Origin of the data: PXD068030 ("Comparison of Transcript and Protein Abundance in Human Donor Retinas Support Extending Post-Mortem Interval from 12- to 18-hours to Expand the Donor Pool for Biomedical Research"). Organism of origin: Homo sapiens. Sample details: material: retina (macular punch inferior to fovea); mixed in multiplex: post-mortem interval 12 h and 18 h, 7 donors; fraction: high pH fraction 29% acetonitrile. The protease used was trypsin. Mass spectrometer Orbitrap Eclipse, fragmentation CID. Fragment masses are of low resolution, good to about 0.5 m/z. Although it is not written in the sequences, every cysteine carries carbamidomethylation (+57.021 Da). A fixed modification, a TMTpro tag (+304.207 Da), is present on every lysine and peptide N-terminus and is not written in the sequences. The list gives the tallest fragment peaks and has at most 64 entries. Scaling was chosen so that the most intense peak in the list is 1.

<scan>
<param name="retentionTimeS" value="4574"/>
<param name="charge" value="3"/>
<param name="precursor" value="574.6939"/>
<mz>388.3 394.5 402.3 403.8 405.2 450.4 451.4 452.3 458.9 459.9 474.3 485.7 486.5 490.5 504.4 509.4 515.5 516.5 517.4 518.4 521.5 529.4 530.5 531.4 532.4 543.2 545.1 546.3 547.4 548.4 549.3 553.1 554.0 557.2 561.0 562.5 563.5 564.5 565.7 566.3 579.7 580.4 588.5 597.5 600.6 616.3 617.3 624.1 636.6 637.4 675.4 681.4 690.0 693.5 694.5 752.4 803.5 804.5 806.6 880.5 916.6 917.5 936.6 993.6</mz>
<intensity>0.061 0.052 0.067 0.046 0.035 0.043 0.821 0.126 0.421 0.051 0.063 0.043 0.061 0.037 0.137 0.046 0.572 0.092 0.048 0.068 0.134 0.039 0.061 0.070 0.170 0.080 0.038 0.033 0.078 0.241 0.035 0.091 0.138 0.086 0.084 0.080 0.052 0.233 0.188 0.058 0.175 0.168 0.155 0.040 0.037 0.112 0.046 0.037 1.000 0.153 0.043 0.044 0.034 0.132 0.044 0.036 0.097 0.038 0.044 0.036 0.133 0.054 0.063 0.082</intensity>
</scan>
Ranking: {"LQQEILELK": 0.55, "ELQIQLELK": 0.35}
The fragments do not clearly separate these candidates.
Fragment matches, taking the likeliest candidate:
451.4: y1
564.5: y2
693.5: y3
806.6: y4
403.8: y4^2
803.5: b4
916.6: b5
458.9: b5^2
515.5: b6^2
636.6: b8^2
675.4: y3-18
518.4: a2
452.3: y1 M+1
694.5: y3 M+1
804.5: b4 M+1
917.5: b5 M+1